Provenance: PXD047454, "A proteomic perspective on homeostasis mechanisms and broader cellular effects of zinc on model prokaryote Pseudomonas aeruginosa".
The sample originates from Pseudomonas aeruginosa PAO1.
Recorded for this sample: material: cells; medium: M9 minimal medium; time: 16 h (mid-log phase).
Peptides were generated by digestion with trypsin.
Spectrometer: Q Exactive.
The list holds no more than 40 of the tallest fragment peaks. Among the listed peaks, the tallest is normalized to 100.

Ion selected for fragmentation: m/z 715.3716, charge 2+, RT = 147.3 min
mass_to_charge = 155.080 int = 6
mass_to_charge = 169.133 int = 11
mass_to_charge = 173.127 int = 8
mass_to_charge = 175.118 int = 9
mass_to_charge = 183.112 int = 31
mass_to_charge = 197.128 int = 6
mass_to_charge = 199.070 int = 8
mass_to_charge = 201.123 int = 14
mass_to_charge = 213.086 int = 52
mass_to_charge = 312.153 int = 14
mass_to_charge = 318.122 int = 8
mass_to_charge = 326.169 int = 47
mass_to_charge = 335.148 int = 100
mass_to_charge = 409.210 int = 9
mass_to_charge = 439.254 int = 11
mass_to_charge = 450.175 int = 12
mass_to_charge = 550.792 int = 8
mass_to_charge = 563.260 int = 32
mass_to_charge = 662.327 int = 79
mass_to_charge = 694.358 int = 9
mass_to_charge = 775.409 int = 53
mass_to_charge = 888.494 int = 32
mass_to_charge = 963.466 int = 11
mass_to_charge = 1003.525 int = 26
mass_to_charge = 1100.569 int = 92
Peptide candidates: {"LSEPDLLVLDC[+57.0215]R": "confident"}
Elemental formula: C61H104N16O21S | Share of listed intensity explained: 93% | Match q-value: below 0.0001 | Protein: Probable 3-mercaptopyruvate sulfurtransferase (sseA, Q9I452) | Protein's organism: Pseudomonas aeruginosa | Precursor neutral mass: 1428.729 Da | Order taken from the database: L1-S2
Fragment annotation: {"y(1) +R": 175.12, "y(2) +C[+57.0215]": 335.15, "y(3) +D": 450.18, "y(4) +L": 563.26, "y(5) +V": 662.33, "y(6) +L": 775.41, "y(7) +L": 888.49, "y(8) +D": 1003.53, "y(9) +P": 1100.57, "y(9)²⁺": 550.79, "b(2) +LS": 201.12, "y(2)-NH3": 318.12, "b(2)-H2O": 183.11, "b(3)-H2O": 312.15, "b(4)-H2O": 409.21, "a(2)": 173.13, "int. PD": 213.09, "int. PDL": 326.17, "int. PDLL": 439.25}